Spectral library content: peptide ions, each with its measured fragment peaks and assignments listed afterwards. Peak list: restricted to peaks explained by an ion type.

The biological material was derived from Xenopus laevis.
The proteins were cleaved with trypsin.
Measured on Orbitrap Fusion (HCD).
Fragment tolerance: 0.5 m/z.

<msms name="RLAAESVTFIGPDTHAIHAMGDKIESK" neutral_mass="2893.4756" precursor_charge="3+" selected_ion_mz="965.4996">
<peak_mz>129.07 234.09 345.16 363.09 458.26 604.37 718.95 769.43 798.53 834.08 844.90 888.06 917.07 978.40 994.57 1060.52 1088.45 1115.44 1116.39 1145.60 1210.35 1331.33 1357.61 1358.58</peak_mz>
<I>31 37 23 38 37 36 25 40 78 96 36 100 77 47 44 29 49 56 47 44 45 24 42 38</I>
<annotation>"a1" "y2" "y3-H2O" "y3" "y4-H2O" "y5" "y13 2+" "y14 2+" "b15 2+" "b16 2+" "b24 3+" "b25 3+" "b26 3+" "y9" "b19 2+" "a10 or b20 2+" "b10 or b21 2+" "y10" "y10 iso1" "b11" "b23 2+" "b25 2+" "b13" "b13 iso1"</annotation>
</msms>
Assignment confidence: 99%

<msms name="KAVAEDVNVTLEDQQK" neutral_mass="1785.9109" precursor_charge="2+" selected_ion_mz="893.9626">
<peak_mz>129.04 257.20 258.20 299.05 518.23 614.26 647.27 713.26 861.28 885.61 1009.51 1074.54 1173.58 1174.53 1269.47 1288.51 1289.51 1384.60 1488.66</peak_mz>
<I>91 29 40 36 29 56 50 55 100 60 28 59 41 29 26 59 33 33 40</I>
<annotation>"y1-H2O" "y2-H2O" "y2-NH3" "b3" "y4" "b6" "y5" "b7" "y7" "prec-NH3 2+" "b10-H2O" "y9" "y10" "y10 iso1" "b12" "y11" "y11 iso1" "b13" "y13"</annotation>
</msms>
Assignment confidence: 99%

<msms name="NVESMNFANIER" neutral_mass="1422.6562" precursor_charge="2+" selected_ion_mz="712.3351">
<peak_mz>175.10 186.09 214.02 304.12 343.16 412.07 417.15 430.14 531.25 602.19 749.29 750.31 863.27 864.26 994.32 1081.42 1082.35 1192.47 1193.38 1210.42</peak_mz>
<I>12 100 50 7 13 7 8 7 11 20 24 13 37 25 16 61 42 7 13 81</I>
<annotation>"y1" "a2" "b2" "y2" "b3" "b4-H2O" "y3" "b4" "y4" "y5" "y6" "y6 iso1" "y7" "y7 iso1" "y8" "y9" "y9 iso1" "y10-H2O" "y10-NH3" "y10"</annotation>
</msms>
Assignment confidence: 99%